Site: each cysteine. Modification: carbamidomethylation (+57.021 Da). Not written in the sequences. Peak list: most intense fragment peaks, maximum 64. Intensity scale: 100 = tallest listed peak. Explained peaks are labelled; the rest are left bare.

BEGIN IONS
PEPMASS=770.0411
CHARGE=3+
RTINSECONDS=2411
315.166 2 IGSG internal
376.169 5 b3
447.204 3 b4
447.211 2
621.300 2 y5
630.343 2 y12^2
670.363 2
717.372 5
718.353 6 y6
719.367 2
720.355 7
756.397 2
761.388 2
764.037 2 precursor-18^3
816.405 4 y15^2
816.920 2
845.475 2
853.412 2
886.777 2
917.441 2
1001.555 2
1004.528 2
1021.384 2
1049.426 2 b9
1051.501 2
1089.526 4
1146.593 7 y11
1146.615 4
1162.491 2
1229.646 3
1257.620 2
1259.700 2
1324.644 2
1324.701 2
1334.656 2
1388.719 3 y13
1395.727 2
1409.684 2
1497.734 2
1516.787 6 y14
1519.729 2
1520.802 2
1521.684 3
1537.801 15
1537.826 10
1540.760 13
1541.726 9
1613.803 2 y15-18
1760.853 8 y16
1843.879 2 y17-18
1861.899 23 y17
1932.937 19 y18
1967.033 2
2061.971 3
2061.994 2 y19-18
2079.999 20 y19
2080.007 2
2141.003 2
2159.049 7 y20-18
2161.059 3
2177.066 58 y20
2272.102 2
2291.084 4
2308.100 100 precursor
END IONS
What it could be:
#1 MPFATEDQEIGSGVKPVMQ(deam)SR - tentative

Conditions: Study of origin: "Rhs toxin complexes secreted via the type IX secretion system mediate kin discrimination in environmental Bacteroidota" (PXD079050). Organism: Chryseobacterium nematophagum. Sample conditions: material: culture supernatant (secreted proteins); time: overnight culture; extract: TCA precipitation. The sample was digested using trypsin. Run on timsTOF HT.